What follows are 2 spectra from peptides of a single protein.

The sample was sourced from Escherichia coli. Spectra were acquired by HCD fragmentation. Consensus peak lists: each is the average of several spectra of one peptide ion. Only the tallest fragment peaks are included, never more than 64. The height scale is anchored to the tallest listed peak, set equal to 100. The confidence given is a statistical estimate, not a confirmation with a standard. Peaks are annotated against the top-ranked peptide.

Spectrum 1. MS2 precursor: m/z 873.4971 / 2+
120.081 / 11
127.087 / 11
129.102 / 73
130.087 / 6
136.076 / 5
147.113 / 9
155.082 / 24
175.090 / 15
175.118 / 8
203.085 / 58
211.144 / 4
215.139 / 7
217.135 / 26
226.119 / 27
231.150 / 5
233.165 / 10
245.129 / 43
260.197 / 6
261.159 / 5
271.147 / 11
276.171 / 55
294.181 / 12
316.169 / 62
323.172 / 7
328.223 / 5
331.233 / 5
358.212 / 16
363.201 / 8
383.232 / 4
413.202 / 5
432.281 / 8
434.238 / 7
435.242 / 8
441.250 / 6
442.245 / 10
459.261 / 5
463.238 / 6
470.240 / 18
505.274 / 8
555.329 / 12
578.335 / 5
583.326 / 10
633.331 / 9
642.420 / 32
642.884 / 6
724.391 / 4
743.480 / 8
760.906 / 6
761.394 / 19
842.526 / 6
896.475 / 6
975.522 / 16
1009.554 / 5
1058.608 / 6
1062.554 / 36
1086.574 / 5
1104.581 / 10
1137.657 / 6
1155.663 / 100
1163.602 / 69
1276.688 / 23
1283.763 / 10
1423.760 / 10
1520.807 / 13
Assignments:
imm. F 120.081
y1-H2O 129.102
y1-NH3 130.087
y1 147.113
a2 175.090
b2 203.085
y2 260.197
b3 316.169
y3 331.233
internal PLTA 383.232
internal PSEV 413.202
y4 432.281
a4 435.242
b4 463.238
y11++ 578.335
y6 642.420
y10 1058.608
b10-H2O 1086.574
b10 1104.581
y11-H2O 1137.657
y11 1155.663
y12 1283.763
Best hit: AMIFKPSEVTPLTALK
Certainty: 99%

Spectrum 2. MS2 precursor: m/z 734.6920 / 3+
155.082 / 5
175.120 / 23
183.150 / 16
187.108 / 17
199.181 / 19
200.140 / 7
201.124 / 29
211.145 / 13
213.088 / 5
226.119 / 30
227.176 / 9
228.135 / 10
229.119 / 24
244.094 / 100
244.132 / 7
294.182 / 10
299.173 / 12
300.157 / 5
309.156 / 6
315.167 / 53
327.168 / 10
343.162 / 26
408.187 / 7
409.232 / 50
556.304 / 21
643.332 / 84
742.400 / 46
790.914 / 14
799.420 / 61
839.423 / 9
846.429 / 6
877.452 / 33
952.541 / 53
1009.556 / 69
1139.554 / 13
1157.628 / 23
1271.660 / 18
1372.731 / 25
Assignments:
internal GP 155.082
y1 175.120
internal PL-CO 183.150
internal VS 187.108
internal PL 211.145
internal DP 213.088
internal PQ 226.119
b3 244.094
internal PQT-H2O 309.156
a4 315.167
internal PQT 327.168
b4 343.162
y3 409.232
y4 556.304
y5 643.332
y6 742.400
y14++ 799.420
y8 952.541
y9 1009.556
y11 1271.660
Best hit: AGDVFDPQTN[Deamidated]FGPLVSFPHR
Certainty: 99%

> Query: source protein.
Betaine aldehyde dehydrogenase (betB, P17445).

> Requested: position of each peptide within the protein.
AMIFKPSEVTPLTALK (172-187), AGDVFDPQTNFGPLVSFPHR (315-334).

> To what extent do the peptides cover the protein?
Residue count: 36 covered of 490 total (7%).